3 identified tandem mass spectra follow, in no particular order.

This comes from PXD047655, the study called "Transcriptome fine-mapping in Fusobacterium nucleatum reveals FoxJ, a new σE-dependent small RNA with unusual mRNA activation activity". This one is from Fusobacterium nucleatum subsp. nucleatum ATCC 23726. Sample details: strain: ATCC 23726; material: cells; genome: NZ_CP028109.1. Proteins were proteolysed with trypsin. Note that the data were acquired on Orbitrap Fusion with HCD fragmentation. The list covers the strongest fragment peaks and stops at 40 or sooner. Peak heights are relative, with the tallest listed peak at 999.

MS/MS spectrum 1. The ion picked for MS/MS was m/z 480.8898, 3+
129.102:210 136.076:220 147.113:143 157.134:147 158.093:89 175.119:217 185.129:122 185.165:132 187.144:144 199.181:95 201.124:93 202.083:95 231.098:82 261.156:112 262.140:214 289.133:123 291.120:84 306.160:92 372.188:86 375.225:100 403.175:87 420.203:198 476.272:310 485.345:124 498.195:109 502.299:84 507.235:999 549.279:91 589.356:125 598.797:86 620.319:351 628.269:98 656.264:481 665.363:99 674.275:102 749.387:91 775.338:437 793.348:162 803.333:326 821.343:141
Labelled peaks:
  158.09 y1-NH3
  175.12 y1
  201.12 internal LS
  202.08 internal SN
  289.13 y2-NH3
  306.16 y2
  403.18 y3-NH3
  420.20 y3
  498.20 b4-H2O
  507.24 y4
  598.80 y10++
  620.32 y5
  656.26 b6-H2O
  674.28 b6
  793.35 a7
  803.33 b7-H2O
  821.34 b7
Proposed sequence: EDDRTGFLSNMR (99%)
Molecular formula: C58H93N19O22S; Protein match: Peptidase, S41 family (ctpA, D5RD53)

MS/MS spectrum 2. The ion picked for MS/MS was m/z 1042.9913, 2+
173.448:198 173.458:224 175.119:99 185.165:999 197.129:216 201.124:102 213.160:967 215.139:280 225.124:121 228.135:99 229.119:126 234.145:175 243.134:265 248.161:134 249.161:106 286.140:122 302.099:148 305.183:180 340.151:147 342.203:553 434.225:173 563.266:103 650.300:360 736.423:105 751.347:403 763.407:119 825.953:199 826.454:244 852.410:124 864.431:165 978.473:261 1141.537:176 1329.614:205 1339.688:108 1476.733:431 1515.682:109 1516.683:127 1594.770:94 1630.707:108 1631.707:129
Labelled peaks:
  185.17 a2
  197.13 internal LT-H2O
  201.12 internal VE-CO
  213.16 b2
  215.14 internal LT
  225.12 internal EI-H2O
  228.14 internal NL
  229.12 internal VE
  234.15 y2
  243.13 internal EI
  286.14 internal IDG
  302.10 internal DGE
  305.18 y3
  342.20 b3
  434.23 y4
  563.27 y5
  650.30 y6
  751.35 y7
  864.43 y8
  978.47 y9
  1141.54 y10
  1329.61 y12
  1515.68 y14
  1516.68 y14 iso1
  1630.71 y15
  1631.71 y15 iso1
Proposed sequence: IVEIDGESTYNLTSEEASK (85%) / VIEIDGESTYNLTSEEASK (5%)
Different peptides fit this precursor.
Molecular formula: C88H141N21O37

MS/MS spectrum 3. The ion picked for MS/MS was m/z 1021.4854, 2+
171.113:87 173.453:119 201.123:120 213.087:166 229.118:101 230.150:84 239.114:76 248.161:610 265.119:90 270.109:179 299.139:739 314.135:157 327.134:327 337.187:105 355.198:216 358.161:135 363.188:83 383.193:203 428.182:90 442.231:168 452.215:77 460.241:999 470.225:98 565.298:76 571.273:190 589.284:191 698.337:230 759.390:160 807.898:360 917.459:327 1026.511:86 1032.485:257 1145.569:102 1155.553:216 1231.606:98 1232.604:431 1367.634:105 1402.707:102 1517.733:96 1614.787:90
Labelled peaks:
  171.11 internal GI
  201.12 internal IS
  213.09 internal PN(+0.98)
  229.12 internal ID
  230.15 y2-H2O
  248.16 y2
  265.12 internal YT
  270.11 internal PN(+0.98)G
  299.14 a2
  314.14 internal TPN(+0.98)
  327.13 b2
  363.19 y3
  383.19 internal PN(+0.98)GI
  428.18 b3
  442.23 y4-H2O
  460.24 y4
  470.23 internal PN(+0.98)GIS
  571.27 y5-H2O
  589.28 y5
  759.39 y7
  807.90 y16++
  917.46 y9
  1032.49 y10
  1145.57 y11
  1232.60 y12
  1402.71 y14
  1517.73 y15
  1614.79 y16
Proposed sequence: YYTPN(+0.98)GISIDGTGIEPDTK (99%)
Molecular formula: C90H136N20O34; Protein match: Peptidase, S41 family (ctpA, D5RD53)